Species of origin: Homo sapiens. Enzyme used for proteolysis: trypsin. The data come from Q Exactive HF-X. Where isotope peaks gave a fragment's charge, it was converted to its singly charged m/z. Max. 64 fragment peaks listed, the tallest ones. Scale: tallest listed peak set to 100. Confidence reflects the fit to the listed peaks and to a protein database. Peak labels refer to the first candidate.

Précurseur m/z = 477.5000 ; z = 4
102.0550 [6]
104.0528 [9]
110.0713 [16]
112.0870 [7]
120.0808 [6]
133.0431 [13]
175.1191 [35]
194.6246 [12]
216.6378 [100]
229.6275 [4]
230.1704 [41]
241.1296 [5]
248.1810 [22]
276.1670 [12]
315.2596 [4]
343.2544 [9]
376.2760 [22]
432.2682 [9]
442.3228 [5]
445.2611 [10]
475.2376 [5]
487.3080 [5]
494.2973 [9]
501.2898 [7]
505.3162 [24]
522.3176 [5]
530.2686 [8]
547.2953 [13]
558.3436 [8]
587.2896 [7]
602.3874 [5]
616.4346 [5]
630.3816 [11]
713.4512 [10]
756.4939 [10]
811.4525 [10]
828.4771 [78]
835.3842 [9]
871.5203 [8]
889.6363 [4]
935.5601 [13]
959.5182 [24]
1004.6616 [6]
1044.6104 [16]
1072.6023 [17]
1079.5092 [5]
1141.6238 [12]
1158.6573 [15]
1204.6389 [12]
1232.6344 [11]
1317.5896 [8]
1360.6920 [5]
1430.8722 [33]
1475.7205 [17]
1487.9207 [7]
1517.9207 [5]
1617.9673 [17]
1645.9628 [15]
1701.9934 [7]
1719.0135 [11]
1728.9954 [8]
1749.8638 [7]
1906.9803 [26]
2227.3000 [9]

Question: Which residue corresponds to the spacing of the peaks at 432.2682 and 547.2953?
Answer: Peak-to-peak difference 115.0271; matches asparagine (N) with deamidation, residue mass 115.0269.

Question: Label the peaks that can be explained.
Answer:
- y(1), 175.1191
- y(3), 432.2682
- y(3)++, 216.6378
- y(4), 547.2953
- y(7), 835.3842
- y(9), 1079.5092
- b(1), 343.2544
- b(2), 442.3228
- b(4), 713.4512
- b(5), 828.4771
- b(6), 959.5182
- b(7), 1072.6023
- b(8), 1232.6344
- b(10), 1360.6920
- b(11), 1475.7205
- y(4)-NH3, 530.2686
- y(5)-NH3, 587.2896
- b(5)-NH3, 811.4525
- a(1), 315.2596
- a(7), 1044.6104
- a(8), 1204.6389
- precursor, 1906.9803
- immonium M, 104.0528
- immonium R-NH3, 112.0870
- immonium C(cam), 133.0431
- intact tag, 230.1704

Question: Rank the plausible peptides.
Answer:
- (+229.16)-IVRDDMLC(+57.02)AGN(+0.98)TRR (confidence 99%)

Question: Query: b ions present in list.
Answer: b1, b2, b4, b5, b6, b7, b8, b10 and b11.